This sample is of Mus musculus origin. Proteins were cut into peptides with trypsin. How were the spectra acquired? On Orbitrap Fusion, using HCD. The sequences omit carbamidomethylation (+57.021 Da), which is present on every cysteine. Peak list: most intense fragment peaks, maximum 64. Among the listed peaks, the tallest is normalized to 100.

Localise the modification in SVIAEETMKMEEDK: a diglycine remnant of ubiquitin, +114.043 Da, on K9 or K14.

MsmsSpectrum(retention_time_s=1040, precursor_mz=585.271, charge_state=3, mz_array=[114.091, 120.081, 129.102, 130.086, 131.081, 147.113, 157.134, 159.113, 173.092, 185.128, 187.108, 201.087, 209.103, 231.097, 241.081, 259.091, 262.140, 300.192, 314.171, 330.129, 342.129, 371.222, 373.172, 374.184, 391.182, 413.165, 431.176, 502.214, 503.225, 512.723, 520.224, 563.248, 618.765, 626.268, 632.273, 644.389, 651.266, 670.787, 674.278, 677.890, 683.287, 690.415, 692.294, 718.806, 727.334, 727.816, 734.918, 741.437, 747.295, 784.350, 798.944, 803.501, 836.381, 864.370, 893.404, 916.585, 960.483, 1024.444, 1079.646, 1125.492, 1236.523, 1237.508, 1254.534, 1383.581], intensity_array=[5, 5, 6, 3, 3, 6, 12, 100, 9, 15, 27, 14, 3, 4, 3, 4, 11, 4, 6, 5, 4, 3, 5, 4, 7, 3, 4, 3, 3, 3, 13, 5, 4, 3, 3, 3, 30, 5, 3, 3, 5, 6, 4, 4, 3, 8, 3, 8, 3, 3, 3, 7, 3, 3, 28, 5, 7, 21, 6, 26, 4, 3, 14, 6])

There is a fit between y2 at 262.140, y4 at 520.224 and y5 at 651.266 and K9, and none between y2 at 262.140, y4 at 520.224 and y5 at 651.266 and K14. The site of modification is K9; the peptide is SVIAEETMK(gg)MEEDK.

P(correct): 99%
Labelled peaks: 129.102 y1-H2O | 130.086 y1-NH3 | 147.113 y1 | 157.134 IA-CO internal | 159.113 a2 | 173.092 AE-CO internal | 185.128 IA internal | 187.108 b2 | 201.087 AE internal | 231.097 ET internal | 241.081 EE-H2O internal | 259.091 EE internal | 262.140 y2 | 300.192 b3 | 314.171 IAE internal | 330.129 AEE internal | 373.172 y3-H2O | 374.184 MK(gg) internal | 391.182 y3 | 431.176 AEET internal | 502.214 y4-H2O | 503.225 K(gg)ME internal | 512.723 y7(2+) | 520.224 y4 | 563.248 y8(2+) | 618.765 y9-H2O(2+) | 632.273 K(gg)MEE internal | 651.266 y5 | 683.287 y10-H2O(2+) | 692.294 y10(2+) | 718.806 y11-H2O(2+) | 727.816 y11(2+) | 784.350 y12(2+) | 893.404 y6 | 1024.444 y7 | 1125.492 y8 | 1236.523 y9-H2O | 1237.508 y9-NH3 | 1254.534 y9 | 1383.581 y10